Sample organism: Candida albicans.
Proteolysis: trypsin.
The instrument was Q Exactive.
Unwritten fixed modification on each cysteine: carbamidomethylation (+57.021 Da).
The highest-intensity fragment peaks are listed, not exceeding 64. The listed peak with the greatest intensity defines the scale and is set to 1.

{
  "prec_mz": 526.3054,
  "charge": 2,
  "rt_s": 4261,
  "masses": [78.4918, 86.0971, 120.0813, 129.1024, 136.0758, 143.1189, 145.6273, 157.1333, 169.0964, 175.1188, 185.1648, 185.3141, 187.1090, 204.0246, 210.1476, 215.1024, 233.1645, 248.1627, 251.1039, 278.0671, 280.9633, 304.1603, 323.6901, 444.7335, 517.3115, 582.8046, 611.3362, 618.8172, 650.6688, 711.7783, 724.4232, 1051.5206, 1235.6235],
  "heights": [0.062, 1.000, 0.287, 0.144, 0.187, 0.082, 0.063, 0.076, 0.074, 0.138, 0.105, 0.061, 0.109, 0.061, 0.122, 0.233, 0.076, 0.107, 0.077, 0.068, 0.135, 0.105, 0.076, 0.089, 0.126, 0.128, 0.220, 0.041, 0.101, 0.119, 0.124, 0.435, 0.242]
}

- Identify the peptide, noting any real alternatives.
  VDLLSYLTK (confident)

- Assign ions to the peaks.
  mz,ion
86.10,immonium L/I
129.10,y1-18
136.08,immonium Y
187.11,a2
215.10,b2
248.16,y2
611.34,y5
724.42,y6

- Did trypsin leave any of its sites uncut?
  It has none.

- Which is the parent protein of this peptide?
  Cystathionine beta-synthase (CYS4, Q59T95), residues 484 to 492.